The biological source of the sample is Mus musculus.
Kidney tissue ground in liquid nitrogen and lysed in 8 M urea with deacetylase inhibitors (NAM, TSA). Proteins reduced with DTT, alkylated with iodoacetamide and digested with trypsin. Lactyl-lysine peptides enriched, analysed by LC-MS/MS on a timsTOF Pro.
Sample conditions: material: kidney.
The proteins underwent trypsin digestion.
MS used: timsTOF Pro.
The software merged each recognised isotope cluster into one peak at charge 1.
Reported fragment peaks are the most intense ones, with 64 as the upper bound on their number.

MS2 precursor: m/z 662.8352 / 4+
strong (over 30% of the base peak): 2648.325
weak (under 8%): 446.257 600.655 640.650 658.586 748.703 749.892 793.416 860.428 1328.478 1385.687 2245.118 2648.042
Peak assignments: none made
Top hit: no peptide assigned
Precursor neutral mass: 2647.312 Da